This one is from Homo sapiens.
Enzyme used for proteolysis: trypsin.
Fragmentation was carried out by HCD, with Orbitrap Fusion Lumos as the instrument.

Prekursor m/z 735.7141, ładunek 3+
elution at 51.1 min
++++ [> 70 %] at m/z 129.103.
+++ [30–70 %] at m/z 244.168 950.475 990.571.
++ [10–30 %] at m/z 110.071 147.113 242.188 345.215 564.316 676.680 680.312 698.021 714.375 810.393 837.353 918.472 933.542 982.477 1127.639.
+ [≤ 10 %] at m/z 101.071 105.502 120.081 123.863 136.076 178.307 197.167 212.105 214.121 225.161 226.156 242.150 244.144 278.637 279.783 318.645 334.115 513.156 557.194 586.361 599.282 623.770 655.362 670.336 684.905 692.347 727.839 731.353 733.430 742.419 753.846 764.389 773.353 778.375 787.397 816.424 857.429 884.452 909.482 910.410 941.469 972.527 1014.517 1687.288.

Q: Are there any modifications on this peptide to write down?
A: Yes. Modification entry: oxidation on M5 and oxidation on M6.

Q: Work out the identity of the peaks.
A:
* 147.113 = y1
* 244.168 = y2
* 345.215 = y3
* 586.361 = y5
* 733.430 = y6
* 933.542 = y8
* 990.571 = y9
* 1127.639 = y10
* 564.316 = y10 2+
* 742.419 = y13 2+
* 982.477 = y17 2+
* 698.021 = y18 3+
* 242.188 = b2
* 837.353 = b7
* 680.312 = b12 2+
* 810.393 = b14 2+
* 129.103 = y1-H2O
* 226.156 = y2-H2O
* 950.475 = y17-CH4SO 2+
* 225.161 = b2-NH3
* 773.353 = b7-CH4SO
* 599.282 = b10-H2O 2+
* 727.839 = b13-H2O 2+
* 714.375 = precursor-CH4SO 3+
* 242.150 = int(LQ)
* 101.071 = imm Q
* 110.071 = imm H
* 120.081 = imm F

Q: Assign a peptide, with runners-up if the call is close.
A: LKGEM(+15.99)M(+15.99)DLQHGSLFLQTPK [0.99]